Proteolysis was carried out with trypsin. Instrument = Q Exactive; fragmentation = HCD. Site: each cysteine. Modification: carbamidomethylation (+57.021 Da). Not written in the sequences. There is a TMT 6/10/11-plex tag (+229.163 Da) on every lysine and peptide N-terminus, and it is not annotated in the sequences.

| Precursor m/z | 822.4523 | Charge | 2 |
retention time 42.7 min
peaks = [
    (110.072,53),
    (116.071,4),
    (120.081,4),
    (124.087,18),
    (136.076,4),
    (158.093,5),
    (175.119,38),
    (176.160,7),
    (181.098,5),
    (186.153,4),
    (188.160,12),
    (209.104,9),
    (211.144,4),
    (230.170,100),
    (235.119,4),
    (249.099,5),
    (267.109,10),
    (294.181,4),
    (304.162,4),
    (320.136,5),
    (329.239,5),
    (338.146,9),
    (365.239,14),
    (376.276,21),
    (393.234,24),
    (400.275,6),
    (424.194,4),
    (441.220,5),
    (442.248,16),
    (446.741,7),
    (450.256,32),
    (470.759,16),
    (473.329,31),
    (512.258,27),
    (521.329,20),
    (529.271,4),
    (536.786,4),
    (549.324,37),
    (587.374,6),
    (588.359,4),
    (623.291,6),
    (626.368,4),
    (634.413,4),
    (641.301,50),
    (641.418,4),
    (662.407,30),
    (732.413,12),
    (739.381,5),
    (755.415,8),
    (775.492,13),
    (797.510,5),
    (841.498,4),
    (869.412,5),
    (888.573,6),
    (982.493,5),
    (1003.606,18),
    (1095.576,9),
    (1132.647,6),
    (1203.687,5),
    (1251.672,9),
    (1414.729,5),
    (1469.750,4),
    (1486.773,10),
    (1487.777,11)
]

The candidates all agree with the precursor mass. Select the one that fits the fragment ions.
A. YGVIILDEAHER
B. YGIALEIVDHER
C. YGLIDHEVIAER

A (YGVIILDEAHER).

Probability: 0.99
Peak assignments:
m/z 110.072: Imm-H
m/z 136.076: Imm-Y
m/z 158.093: y1-NH3
m/z 175.119: y1
m/z 209.104: internal AH
m/z 230.170: whole tag
m/z 249.099: internal HE-H2O
m/z 267.109: internal HE
m/z 304.162: y2
m/z 320.136: internal EAH-H2O
m/z 338.146: internal EAH
m/z 365.239: a1
m/z 393.234: b1
m/z 424.194: y3-NH3
m/z 441.220: y3
m/z 450.256: b2
m/z 512.258: y4
m/z 521.329: a3
m/z 549.324: b3
m/z 623.291: y5-H2O
m/z 634.413: a4
m/z 641.301: y5
m/z 662.407: b4
m/z 775.492: b5
m/z 869.412: y7
m/z 888.573: b6
m/z 982.493: y8
m/z 1003.606: b7
m/z 1095.576: y9
m/z 1132.647: b8
m/z 1203.687: b9
m/z 1251.672: y11